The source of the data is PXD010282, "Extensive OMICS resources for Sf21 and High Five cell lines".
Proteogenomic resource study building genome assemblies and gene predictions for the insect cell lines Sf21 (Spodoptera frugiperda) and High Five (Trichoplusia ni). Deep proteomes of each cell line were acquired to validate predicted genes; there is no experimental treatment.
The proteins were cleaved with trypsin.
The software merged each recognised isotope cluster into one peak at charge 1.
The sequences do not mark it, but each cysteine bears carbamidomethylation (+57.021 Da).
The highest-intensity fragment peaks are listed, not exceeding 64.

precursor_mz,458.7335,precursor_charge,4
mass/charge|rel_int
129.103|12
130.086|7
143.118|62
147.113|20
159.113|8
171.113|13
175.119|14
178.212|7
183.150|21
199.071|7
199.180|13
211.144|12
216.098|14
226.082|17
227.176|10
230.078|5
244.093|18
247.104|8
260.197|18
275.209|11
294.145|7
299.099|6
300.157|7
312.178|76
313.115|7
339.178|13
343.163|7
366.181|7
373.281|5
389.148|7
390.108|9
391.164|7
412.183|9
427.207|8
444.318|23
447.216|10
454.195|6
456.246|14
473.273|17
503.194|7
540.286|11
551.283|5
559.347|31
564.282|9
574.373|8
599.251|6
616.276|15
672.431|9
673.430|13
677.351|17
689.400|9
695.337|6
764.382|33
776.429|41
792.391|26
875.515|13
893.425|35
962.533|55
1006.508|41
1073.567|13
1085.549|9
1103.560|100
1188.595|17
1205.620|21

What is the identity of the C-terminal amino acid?
Arginine [R].

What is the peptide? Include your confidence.
- LLNDCLPLESHLDHR (99%)

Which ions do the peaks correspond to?
175.12 y1 | 199.18 a2 | 227.18 b2 | 312.18 y2 | 339.18 y5++ | 343.16 int. LND | 366.18 int. HLD | 389.15 int. DCL | 390.11 int. NDC | 427.21 y3 | 447.22 y7++ | 456.25 b4 | 503.19 int. LNDC | 540.29 y4 | 564.28 int. PLESH | 599.25 b5-NH3 | 616.28 b5 | 677.35 y5 | 764.38 y6 | 893.43 y7 | 1006.51 y8 | 1085.55 y9-H2O | 1103.56 y9

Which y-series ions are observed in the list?
y1, y2, y3, y4, y5, y6, y7, y8 and y9.

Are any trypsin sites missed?
No, none.

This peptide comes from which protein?
U5 small nuclear ribonucleoprotein 200 kDa helicase (LOC118278594, A0A9R0F426, Spodoptera frugiperda), residues 1722 to 1736 (not unique: other genes encoding it, 2).

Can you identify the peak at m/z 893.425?
Peak at m/z 893.425, assigned y7: the last 7 residues (ESHLDHR), charge 1+.